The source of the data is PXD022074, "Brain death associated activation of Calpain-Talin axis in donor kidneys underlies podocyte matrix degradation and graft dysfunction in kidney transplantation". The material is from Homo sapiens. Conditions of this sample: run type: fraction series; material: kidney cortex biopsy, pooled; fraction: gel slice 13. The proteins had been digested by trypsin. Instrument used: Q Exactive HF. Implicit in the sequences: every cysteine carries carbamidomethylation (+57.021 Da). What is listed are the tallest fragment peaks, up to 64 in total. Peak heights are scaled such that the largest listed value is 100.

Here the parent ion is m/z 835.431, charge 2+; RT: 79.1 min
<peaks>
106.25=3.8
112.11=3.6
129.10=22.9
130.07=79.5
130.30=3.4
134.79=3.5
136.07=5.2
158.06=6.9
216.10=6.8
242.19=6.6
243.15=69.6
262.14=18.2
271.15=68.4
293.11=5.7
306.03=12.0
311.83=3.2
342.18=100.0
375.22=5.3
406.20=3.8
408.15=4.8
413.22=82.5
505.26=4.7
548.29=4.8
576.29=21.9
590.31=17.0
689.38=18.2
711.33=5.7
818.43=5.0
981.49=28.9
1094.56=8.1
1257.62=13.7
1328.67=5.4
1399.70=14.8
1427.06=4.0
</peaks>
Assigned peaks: 262.14 y_2 +KD | 375.22 y_3 +L | 590.31 y_5 +SQ | 818.43 y_7 +EV | 1094.56 y_9 +LY | 1328.67 y_11 +AY | 1399.70 y_12 +A | 158.06 b_1 +[Delta:H(2)C(2)]-M | 271.15 b_2 +L | 342.18 b_3 +A | 413.22 b_4 +A | 576.29 b_5 +Y | 689.38 b_6 +L | 981.49 b_8 +YE | 130.07 a_1 | 243.15 a_2 | 548.29 a_5 | 216.10 int(SQ) | 242.19 int(LK) | 293.11 int(YE) | 505.26 int(LYEV) | 136.07 Y immonium
Rank 1: [Delta:H(2)C(2)]-MLAAYLYEVSQLKD
ID confidence: 0.90
Alternatives: -
Explained intensity: 87%
Cleavages seen: 11 of 13
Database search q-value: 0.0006
Source protein: Cytosolic non-specific dipeptidase (CNDP2, Q96KP4)
Position in protein: 462-475
Protein's organism: Homo sapiens
Precursor neutral mass: 1668.847 Da
Residues the ladder does not order: S10-Q11, K13-D14